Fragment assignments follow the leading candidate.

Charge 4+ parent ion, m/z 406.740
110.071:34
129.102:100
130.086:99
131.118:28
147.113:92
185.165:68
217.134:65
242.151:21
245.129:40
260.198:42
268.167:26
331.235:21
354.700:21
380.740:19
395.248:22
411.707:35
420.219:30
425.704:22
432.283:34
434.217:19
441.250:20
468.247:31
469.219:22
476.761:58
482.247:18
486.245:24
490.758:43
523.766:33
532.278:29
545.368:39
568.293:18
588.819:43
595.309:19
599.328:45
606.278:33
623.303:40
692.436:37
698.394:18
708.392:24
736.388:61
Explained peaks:
  110.071 immonium H
  129.102 y1-H2O+
  130.086 y1-NH3+
  147.113 y1+
  185.165 a2+
  260.198 y2+
  331.235 y3+
  395.248 y7++
  432.283 y4+
  486.245 int QNSR
  545.368 y5+
  692.436 y6+
  698.394 b6+
Peptide: VLQNSRHPFLTALK
ID confidence: 0.99
Elemental formula: C74H122N22O19
Monoisotopic mass: 1622.9257 Da
Matched intensity: 42%
Backbone bonds with an ion: 8 of 13
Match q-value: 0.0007
Measured neutral mass: 1622.931 Da

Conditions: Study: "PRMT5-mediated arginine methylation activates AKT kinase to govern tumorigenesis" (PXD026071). The sample was prepared from Homo sapiens. Conditions of this sample: strain: HEK293T; material: cells; genotype: HA-AKT1 overexpression; time: 48 h post transfection; extract: HA immunoprecipitation, AKT1 gel band. Protein digestion was performed with trypsin. MS2 spectra: HCD, acquired on Orbitrap Fusion Lumos.